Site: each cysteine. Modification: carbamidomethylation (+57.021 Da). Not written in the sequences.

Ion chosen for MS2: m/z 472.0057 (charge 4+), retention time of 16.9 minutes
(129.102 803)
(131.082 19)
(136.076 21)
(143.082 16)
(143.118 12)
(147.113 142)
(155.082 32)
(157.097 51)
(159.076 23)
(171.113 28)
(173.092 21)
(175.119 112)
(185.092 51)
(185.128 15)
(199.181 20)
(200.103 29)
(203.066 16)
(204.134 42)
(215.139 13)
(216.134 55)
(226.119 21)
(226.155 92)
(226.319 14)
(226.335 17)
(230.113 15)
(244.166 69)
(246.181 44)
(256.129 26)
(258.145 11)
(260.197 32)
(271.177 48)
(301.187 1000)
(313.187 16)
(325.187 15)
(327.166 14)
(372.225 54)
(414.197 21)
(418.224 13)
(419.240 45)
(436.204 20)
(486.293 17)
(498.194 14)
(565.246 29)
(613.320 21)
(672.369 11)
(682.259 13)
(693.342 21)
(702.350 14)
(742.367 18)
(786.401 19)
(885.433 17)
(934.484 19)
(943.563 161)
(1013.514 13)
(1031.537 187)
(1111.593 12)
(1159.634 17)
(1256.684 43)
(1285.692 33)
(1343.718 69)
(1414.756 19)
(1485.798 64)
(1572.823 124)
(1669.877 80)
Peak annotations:
- 129.102: y1-H2O
- 1031.537: y10
- 147.113: y1
- 1572.823: y16
- 1669.877: y17
- 1343.718: y13
- 1485.798: y15
- 216.134: b2
- 157.097: b3++
- 1256.684: y12
- 565.246: y5
- 256.129: PSA internal
- 693.342: y6
- 414.197: PSAAS internal
- 226.119: PGA internal
- 436.204: y4
- 934.484: y9
- 1414.756: y14
- 1159.634: y11
- 313.187: b3
- 230.113: SAA internal
- 327.166: PSAA internal
- 418.224: y17++++
- 672.369: y13++
Top candidate: SKPSAASPKPGALKESSDK (0.99)
Mods: none | Formula: C80H137N23O29 | Monoisotopic mass: 1883.9953 Da | Precursor error: -0.8 ppm | Cleavages seen: 13 of 18 | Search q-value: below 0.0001 | Observed mass: 1883.994 Da | Order taken from the database: S1-K2, G11-L13, S16-D18

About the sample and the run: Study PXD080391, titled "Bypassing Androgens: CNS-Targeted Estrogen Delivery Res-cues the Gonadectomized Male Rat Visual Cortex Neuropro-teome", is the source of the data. Source organism: Rattus norvegicus. Sample details: strain: Brown Norway; material: visual cortex; treatment: orchiectomy. Protease used: trypsin. The measurements were made on Orbitrap Exploris 480.